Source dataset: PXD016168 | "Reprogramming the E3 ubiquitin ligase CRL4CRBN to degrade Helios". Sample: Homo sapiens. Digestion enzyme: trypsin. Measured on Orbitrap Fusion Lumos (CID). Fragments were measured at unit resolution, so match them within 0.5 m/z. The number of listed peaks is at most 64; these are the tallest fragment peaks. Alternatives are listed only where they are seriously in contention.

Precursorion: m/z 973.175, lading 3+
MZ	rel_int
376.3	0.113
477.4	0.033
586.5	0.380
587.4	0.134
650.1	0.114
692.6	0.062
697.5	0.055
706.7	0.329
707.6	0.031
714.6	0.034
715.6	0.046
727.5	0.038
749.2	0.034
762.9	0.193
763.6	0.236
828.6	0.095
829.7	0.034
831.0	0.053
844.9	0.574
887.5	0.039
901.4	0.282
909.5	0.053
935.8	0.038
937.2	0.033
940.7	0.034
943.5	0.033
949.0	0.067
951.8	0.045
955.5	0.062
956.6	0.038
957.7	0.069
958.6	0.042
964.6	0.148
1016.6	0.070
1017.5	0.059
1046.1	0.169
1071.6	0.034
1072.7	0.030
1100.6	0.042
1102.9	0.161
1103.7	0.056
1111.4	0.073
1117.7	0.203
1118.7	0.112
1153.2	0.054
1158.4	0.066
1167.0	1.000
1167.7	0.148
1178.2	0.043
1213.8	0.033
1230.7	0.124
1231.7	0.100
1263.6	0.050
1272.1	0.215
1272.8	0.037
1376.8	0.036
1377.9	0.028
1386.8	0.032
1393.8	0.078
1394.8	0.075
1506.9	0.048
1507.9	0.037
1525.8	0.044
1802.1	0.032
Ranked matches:
1. (+229.16)-NVFHC(+57.02)EPANILYIC(+57.02)ENQPLK(+229.16) (99%)
Mods: a TMT 6/10/11-plex tag on the N-terminus, carbamidomethylation on C5, carbamidomethylation on C14 and a TMT 6/10/11-plex tag on K20 | Molecular formula: C125[13C]8H207N31[15N]2O36S2 | Share of listed intensity explained: 71% | Bond coverage: 13 of 19 | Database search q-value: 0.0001 | Source protein: Schlafen family member 5 (SLFN5, Q08AF3) | Taxon: Homo sapiens | Measured neutral mass: 2916.503 Da | Stretches of unproven order: N1-H4, P7-N9, P18-L19
Annotation: 376.3 is y1, 586.5 is y3, 714.6 is y4, 828.6 is y5, 957.7 is y6, 1117.7 is y7, 1230.7 is y8, 1393.8 is y9, 1506.9 is y10, 951.8 is y14²⁺, 727.5 is b4, 887.5 is b5, 1016.6 is b6, 650.1 is b9²⁺, 706.7 is b10²⁺, 762.9 is b11²⁺, 844.9 is b12²⁺, 901.4 is b13²⁺, 1102.9 is b16²⁺, 1167.0 is b17²⁺, 1272.1 is b19²⁺, 1100.6 is y7-NH3, 1213.8 is y8-NH3, 1376.8 is y9-NH3, 587.4 is y3+i, 829.7 is y5+i, 958.6 is y6+i, 1118.7 is y7+i, 1231.7 is y8+i, 1377.9 is y9-NH3+i, 1394.8 is y9+i, 1507.9 is y10+i